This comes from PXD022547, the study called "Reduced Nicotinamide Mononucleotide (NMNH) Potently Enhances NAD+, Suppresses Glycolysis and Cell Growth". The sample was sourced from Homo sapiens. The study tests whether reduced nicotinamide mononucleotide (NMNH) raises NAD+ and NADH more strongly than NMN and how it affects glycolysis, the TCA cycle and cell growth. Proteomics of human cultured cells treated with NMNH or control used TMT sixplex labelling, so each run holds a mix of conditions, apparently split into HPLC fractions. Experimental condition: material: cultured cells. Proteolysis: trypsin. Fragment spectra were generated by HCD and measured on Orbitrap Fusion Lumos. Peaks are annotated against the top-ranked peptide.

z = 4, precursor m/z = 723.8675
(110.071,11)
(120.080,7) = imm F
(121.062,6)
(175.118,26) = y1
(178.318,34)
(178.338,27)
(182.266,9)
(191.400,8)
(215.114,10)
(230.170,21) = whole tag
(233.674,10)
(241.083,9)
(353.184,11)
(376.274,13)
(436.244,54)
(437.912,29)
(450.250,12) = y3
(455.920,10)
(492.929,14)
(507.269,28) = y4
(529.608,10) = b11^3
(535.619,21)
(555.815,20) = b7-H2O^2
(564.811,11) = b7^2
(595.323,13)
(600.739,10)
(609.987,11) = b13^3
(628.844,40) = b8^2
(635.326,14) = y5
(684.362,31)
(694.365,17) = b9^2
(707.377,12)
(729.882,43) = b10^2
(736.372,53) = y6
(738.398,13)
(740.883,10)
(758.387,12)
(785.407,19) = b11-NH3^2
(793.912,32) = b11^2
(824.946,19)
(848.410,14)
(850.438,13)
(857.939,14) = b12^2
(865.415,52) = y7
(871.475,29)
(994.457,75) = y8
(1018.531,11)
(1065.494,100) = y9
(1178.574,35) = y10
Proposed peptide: RLQEDK[TMT6plex]EQMAQQLAEETQGFQR
Assignment confidence: 99%
Mods: a TMT 6/10/11-plex tag on K6; Share of listed intensity explained: 58%; Bond coverage: 14 of 21; Source protein: Plectin (PLEC, Q15149); Residues the ladder does not order: R1-E7, F20-Q21